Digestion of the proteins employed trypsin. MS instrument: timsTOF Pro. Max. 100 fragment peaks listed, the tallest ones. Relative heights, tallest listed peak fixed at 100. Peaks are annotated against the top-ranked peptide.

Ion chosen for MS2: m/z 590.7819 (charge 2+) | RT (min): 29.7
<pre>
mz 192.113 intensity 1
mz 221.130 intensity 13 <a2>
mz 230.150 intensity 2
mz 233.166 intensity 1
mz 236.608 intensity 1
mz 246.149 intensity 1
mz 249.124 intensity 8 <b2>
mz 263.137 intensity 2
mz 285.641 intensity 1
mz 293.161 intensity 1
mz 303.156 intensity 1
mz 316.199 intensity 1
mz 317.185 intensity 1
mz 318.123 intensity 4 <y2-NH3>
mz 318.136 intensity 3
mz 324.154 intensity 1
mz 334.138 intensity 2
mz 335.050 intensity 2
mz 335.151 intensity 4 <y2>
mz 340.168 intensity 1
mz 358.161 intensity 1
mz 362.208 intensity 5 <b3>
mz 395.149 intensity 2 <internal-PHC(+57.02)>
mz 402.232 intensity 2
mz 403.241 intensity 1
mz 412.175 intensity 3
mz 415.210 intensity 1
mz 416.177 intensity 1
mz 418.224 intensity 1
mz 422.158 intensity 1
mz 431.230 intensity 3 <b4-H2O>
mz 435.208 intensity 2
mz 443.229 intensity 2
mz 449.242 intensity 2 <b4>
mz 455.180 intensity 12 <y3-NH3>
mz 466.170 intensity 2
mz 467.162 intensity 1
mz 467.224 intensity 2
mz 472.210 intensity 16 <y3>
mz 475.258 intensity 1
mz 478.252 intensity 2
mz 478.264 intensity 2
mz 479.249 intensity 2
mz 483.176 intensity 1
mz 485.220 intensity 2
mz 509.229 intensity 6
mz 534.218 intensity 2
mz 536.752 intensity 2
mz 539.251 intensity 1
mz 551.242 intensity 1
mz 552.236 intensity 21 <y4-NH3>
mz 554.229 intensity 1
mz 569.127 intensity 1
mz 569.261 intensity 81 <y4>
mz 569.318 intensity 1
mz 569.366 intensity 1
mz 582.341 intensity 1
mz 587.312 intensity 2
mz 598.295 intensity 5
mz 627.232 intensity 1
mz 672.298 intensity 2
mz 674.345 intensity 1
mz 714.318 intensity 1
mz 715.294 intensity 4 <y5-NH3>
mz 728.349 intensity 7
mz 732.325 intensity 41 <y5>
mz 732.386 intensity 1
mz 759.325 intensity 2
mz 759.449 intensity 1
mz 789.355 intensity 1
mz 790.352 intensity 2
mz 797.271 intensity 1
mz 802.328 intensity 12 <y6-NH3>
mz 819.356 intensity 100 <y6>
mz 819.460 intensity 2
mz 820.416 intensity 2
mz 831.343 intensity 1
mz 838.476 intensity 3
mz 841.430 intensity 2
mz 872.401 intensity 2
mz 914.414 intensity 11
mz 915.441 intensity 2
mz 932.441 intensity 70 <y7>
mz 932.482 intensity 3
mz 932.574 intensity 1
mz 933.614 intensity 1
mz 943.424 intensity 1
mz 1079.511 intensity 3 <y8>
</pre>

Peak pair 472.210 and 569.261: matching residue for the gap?
A residue mass of 97.053, that of proline (P), matches the observed gap of 97.051.

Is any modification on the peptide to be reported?
Yes. To be listed: carbamidomethylation on C8.

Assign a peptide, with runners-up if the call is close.
1) TFLSYPHC(+57.02)R (99%)

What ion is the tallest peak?
For m/z 819.356, the assignment is y6: the last 6 residues (SYPHCR), charge 1+.

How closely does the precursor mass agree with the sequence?
The calculated m/z is 590.7820, so the error is -0.2 ppm.